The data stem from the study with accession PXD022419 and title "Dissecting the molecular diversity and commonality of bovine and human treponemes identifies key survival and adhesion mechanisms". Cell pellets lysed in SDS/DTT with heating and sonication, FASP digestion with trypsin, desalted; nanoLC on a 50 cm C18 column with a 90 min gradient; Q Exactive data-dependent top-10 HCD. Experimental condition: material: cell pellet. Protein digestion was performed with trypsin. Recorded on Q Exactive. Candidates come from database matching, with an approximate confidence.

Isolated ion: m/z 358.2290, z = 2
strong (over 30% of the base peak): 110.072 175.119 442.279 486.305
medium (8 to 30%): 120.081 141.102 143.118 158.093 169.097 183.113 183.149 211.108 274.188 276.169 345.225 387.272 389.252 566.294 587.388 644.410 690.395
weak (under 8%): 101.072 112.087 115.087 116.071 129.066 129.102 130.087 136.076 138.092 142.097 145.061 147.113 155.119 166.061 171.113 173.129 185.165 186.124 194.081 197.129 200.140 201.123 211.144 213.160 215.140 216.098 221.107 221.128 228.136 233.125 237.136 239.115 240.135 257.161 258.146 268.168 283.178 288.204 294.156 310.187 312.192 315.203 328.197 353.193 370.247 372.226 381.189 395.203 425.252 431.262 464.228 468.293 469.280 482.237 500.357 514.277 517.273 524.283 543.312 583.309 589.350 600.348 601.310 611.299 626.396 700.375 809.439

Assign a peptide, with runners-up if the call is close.
- AGSILVR (99%)

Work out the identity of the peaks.
- y1+, 175.119
- y3+, 387.272
- y2+, 274.188
- y6+, 644.410
- y1-NH3+, 158.093
- y5+, 587.388
- y4+, 500.357
- y2-NH3+, 257.161
- y6-H2O+, 626.396
- b2+, 129.066
- a2+, 101.072
- immonium R-NH3, 112.087
- y3-NH3+, 370.247
- b3+, 216.098
- internal GSI, 258.146
- internal GSI-H2O, 240.135

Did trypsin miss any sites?
The peptide contains none.

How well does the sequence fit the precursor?
Expected m/z 358.2267; deviation +6.5 ppm.

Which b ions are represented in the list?
b2 and b3.